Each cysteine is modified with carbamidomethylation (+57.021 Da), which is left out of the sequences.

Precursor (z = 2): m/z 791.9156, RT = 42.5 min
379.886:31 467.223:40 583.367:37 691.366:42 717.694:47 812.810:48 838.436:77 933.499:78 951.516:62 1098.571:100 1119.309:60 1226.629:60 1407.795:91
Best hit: ENIQFIFSTALDGK (probable)
Mods: none
Theoretical neutral mass: 1581.8039 Da
Precursor mass error: +8.1 ppm
Share of listed intensity explained: 59%
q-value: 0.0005
Order taken from the database: E1-I3, S8-K14
Peaks accounted for: {"467.223": "b4-18", "691.366": "y7", "838.436": "y8", "933.499": "y9-18", "951.516": "y9", "1098.571": "y10", "1226.629": "y11"}

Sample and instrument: Source species: Arabidopsis thaliana. The sample: strain: Col-0; time: 2.5 weeks growth; medium: soil, 16 hour photoperiod. Enzymatic digestion was performed using trypsin. Tandem mass spectra were obtained on Q Exactive.